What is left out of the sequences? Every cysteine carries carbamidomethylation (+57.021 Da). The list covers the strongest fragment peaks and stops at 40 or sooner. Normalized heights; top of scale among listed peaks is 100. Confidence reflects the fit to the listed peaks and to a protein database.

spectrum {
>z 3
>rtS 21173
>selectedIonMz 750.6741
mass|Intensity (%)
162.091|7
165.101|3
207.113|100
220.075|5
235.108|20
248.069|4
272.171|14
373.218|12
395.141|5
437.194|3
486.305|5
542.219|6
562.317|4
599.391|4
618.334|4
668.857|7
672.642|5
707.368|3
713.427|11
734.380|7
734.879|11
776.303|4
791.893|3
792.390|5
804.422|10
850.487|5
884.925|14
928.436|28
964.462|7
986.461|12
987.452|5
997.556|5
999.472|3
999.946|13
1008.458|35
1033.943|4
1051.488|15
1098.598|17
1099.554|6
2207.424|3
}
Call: SFCSGEDMTHTFHNLLTPR
Probability: 99%
Alternatives: none found
Formula: C96H144N28O31S2; Monoisotopic mass: 2248.9994 Da; Precursor mass error: +0.5 ppm; Intensity explained: 78%; Backbone bonds with an ion: 15 of 18; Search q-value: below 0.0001; Protein: Metallo-beta-lactamase domain-containing protein (TRIADDRAFT_37642, B3RTI2); Residues the ladder does not order: S1-F2, G5-E6, P18-R19
Matched peaks: 272.17 [y2+]; 373.22 [y3+]; 486.31 [y4+]; 599.39 [y5+]; 713.43 [y6+]; 850.49 [y7+]; 997.56 [y8+]; 1098.60 [y9+]; 618.33 [y10++]; 668.86 [y11++]; 734.38 [y12++]; 791.89 [y13++]; 884.93 [y15++]; 928.44 [y16++]; 1008.46 [y17++]; 672.64 [y17+++]; 235.11 [b2+]; 395.14 [b3+]; 999.95 [y17-NH3++]; 207.11 [a2+]; 220.08 [internal CS-CO]; 248.07 [internal CS]; 734.88 [y12++ isotope]; 792.39 [y13++ isotope]

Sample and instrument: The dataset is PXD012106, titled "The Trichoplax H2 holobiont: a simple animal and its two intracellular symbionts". Species sampled: Trichoplax sp. H2. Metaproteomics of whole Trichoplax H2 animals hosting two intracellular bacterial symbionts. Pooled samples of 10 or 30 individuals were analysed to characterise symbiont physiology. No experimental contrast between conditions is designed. Sample conditions: material: whole animals. Digestion enzyme: trypsin. Fragmentation by HCD; spectra measured on Q Exactive.